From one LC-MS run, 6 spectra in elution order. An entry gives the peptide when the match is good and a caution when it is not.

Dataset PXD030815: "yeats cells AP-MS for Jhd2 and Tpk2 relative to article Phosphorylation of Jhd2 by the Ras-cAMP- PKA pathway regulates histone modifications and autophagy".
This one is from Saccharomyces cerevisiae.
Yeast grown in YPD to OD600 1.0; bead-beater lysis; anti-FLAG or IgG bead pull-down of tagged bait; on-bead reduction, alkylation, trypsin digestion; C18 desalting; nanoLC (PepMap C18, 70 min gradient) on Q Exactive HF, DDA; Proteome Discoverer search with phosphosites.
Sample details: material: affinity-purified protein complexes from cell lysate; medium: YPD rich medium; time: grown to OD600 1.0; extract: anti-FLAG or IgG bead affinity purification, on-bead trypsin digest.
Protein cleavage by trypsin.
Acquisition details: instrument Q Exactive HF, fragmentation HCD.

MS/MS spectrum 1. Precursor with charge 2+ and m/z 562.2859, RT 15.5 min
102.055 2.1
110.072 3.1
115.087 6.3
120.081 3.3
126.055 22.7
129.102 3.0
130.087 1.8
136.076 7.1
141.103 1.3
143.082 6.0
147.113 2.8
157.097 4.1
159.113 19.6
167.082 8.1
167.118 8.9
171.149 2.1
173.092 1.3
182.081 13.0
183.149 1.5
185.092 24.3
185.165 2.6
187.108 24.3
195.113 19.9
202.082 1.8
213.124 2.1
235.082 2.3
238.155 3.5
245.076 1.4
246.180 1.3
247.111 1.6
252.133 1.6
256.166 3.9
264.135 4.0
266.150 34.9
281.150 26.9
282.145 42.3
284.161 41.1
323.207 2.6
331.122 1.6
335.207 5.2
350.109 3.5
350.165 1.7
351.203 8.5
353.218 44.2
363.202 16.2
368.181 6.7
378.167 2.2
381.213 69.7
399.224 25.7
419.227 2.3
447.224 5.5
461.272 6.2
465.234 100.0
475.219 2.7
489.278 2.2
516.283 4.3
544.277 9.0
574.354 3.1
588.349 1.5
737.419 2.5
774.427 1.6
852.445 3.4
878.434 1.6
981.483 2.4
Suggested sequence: AAEDYIGSAVK
ID confidence: probable, 90%
Assignments: imm. E at 102.055, a2 at 115.087, y1-H2O at 129.102, y1-NH3 at 130.087, imm. Y at 136.076, b2 at 143.082, y1 at 147.113, y2 at 246.180, y5 at 461.272, y6 at 574.354, y7 at 737.419, y8 at 852.445, y9 at 981.483

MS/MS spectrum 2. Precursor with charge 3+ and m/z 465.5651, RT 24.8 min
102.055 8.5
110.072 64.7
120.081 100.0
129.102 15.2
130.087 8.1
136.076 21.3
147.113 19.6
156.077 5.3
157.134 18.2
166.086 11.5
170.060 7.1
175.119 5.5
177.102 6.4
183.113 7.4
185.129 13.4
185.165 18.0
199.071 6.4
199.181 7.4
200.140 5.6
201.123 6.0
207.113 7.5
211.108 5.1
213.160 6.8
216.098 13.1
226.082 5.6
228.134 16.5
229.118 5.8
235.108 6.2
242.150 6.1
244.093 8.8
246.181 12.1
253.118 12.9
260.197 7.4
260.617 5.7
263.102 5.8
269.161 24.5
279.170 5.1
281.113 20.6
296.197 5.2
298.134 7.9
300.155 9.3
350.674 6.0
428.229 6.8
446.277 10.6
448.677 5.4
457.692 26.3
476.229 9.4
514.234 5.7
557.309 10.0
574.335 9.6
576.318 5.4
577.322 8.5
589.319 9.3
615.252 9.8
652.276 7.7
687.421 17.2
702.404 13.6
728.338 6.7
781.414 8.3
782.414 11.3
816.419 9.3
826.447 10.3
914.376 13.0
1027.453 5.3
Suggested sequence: ERHDGGFDLVHI
ID confidence: possible, 45%
Assignments: a1 at 102.055, imm. H at 110.072, imm. F at 120.081, b4-H2O^2+ at 260.617, y2 at 269.161, b5^2+ at 298.134, b8^2+ at 457.692, b9^2+ at 514.234, b6 at 652.276, y7-H2O at 782.414, b8 at 914.376, b9 at 1027.453

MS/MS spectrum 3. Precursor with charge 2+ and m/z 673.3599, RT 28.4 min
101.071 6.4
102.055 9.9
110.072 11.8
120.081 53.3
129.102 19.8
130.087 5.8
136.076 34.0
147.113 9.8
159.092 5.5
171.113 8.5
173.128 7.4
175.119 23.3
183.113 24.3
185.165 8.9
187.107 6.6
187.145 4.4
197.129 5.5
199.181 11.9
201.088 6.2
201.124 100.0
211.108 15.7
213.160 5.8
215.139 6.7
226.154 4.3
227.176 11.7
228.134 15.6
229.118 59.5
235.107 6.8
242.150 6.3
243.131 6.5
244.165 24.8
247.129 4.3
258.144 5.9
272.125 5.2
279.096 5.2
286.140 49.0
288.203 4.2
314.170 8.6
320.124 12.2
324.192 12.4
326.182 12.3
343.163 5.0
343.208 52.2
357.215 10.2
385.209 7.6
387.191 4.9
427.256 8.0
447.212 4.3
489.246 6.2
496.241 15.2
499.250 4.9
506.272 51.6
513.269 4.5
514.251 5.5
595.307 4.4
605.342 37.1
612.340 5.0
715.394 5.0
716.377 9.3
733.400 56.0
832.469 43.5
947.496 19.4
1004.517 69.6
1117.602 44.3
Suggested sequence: EVLGDVQVYPAR
ID confidence: confident, 99%
Assignments: imm. Q at 101.071, a1 at 102.055, imm. Y at 136.076, int. LG at 171.113, y1 at 175.119, int. VL-CO at 185.165, a2 at 201.124, b2-H2O at 211.108, int. VL at 213.160, int. VQ at 228.134, b2 at 229.118, int. GDV at 272.125, int. LGD at 286.140, b3-H2O at 324.192, y3-NH3 at 326.182, int. DVQ at 343.163, y3 at 343.208, int. VLGD at 385.209, y4-NH3 at 489.246, b5-H2O at 496.241, y4 at 506.272, b5 at 514.251, b6-H2O at 595.307, y5 at 605.342, y6-NH3 at 716.377, y6 at 733.400, y7 at 832.469, y8 at 947.496, y9 at 1004.517, y10 at 1117.602

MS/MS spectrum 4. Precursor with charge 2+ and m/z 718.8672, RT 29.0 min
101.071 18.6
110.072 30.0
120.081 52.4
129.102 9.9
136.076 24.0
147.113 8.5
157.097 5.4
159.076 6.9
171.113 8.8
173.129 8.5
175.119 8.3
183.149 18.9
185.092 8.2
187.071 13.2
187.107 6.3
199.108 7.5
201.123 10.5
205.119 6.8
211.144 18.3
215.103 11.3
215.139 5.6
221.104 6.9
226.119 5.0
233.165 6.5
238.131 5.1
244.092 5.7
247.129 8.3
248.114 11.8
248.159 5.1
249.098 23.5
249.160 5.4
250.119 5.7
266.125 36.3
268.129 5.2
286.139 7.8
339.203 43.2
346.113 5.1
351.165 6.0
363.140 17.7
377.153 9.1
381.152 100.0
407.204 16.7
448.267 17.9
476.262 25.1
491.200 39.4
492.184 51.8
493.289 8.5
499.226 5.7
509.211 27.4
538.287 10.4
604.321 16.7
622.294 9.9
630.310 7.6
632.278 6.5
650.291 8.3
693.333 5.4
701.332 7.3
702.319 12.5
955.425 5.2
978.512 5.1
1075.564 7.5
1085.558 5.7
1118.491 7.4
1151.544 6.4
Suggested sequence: VDFPSSEVSLQTK
ID confidence: likely, 65%
Assignments: imm. Q at 101.071, imm. F at 120.081, y1-H2O at 129.102, y1 at 147.113, a2 at 187.107, b2 at 215.103, y2 at 248.159, y10^2+ at 538.287, y9 at 978.512, y10 at 1075.564

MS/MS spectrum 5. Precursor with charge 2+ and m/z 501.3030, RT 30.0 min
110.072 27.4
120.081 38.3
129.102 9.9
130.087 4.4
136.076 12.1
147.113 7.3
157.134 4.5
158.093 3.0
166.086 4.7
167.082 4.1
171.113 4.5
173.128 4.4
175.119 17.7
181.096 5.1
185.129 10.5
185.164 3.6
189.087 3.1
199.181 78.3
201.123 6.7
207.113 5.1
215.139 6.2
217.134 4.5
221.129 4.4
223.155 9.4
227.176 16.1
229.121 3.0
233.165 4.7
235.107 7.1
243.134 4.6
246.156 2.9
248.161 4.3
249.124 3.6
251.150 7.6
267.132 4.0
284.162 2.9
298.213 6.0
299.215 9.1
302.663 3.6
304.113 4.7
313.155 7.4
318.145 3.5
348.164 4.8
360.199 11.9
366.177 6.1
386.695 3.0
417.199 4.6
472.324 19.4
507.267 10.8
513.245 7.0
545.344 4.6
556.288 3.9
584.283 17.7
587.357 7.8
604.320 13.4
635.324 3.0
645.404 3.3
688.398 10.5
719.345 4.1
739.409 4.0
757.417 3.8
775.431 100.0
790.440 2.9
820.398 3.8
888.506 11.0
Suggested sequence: LISTDLLAR
ID confidence: confident, 99%
Assignments: int. LA-CO at 157.134, y1-NH3 at 158.093, int. IS-CO at 173.128, y1 at 175.119, int. LA at 185.129, int. ST at 189.087, a2 at 199.181, int. IS at 201.123, b2 at 227.176, int. DL at 229.121, y2 at 246.156, int. LLA at 298.213, int. STD at 304.113, int. ISTD at 417.199, y4 at 472.324, y5 at 587.357, y6 at 688.398, y7-H2O at 757.417, y7 at 775.431

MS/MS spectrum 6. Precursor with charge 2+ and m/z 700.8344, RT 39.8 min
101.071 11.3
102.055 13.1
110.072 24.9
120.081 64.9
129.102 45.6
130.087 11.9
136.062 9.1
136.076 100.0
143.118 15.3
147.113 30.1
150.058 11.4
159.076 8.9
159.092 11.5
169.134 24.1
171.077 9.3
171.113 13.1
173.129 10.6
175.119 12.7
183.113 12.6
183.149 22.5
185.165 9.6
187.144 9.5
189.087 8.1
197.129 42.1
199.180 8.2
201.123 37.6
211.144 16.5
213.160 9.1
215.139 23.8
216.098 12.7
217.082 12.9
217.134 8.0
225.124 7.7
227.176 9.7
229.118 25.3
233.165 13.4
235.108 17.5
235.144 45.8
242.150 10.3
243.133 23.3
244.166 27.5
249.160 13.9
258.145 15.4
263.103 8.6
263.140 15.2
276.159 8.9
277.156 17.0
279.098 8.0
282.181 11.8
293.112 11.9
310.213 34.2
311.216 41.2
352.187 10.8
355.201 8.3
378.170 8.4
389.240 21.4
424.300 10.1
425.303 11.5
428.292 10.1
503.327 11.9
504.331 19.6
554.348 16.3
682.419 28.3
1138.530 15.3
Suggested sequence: VYDADFDSVLEK
ID confidence: likely, 70%
Assignments: imm. E at 102.055, imm. F at 120.081, y1-H2O at 129.102, y1-NH3 at 130.087, imm. Y at 136.076, y1 at 147.113, a2 at 235.144, y2-H2O at 258.145, b2 at 263.140, y2 at 276.159, b3 at 378.170, y3 at 389.240, y10 at 1138.530